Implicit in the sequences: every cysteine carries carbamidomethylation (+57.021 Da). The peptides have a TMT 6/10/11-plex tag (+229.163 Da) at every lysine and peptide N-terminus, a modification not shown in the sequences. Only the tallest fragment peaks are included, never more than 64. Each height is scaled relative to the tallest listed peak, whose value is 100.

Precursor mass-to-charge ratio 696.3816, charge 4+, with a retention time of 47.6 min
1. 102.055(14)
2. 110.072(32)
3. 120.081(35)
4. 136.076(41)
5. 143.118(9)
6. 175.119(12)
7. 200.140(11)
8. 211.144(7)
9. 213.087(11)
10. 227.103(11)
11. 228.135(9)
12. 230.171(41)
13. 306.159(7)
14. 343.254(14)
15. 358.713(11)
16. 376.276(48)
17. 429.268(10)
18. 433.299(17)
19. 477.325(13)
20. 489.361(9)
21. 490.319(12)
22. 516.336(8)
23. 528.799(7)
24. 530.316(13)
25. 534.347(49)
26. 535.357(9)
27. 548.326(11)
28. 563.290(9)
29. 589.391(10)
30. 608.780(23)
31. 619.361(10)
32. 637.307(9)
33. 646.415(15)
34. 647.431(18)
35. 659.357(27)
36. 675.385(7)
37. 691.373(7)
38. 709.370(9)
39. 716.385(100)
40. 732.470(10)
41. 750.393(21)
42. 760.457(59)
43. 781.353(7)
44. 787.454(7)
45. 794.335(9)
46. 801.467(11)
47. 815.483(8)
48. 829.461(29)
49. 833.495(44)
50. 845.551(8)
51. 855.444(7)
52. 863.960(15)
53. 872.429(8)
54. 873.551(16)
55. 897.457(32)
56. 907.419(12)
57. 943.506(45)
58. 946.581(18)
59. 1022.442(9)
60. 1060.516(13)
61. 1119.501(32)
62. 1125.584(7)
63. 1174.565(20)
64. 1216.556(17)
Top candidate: AQTEGINISEEALNHLGEIGTK, secure
Mods: only the fixed ones
Chemical formula: C114[13C]8H202N30[15N]2O41
Calculated mass: 2781.4914 Da
Mass error: +2.1 ppm
Intensity explained: 48%
Cleavages seen: 13 of 21
Source protein: RuvB-like 1 (RUVBL1, Q9Y265)
Location: 379-400
Residues whose order the peaks leave open: A1-Q2, S9-H15, G17-E18
Peaks accounted for: 102.055 is imm. E; 110.072 is imm. H; 200.140 is int. IN-CO; 228.135 is int. IN; 230.171 is intact tag; 376.276 is y1; 429.268 is b2; 477.325 is y2; 516.336 is y3-H2O; 530.316 is b3; 534.347 is y3; 647.431 is y4; 659.357 is b4; 716.385 is b5; 801.467 is a6; 815.483 is y6-H2O; 829.461 is b6; 833.495 is y6; 855.444 is y14-NH3++; 863.960 is y14++; 943.506 is b7; 946.581 is y7

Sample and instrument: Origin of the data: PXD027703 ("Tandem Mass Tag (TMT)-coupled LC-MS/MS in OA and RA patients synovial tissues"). The sample originates from Homo sapiens. Sample details: run type: fraction series; material: synovial tissue; mixed groups: rheumatoid arthritis pools and osteoarthritis pools; extract: high pH reversed-phase peptide fraction. Proteolytic enzyme: trypsin. MS instrument: Q Exactive | fragmentation: HCD.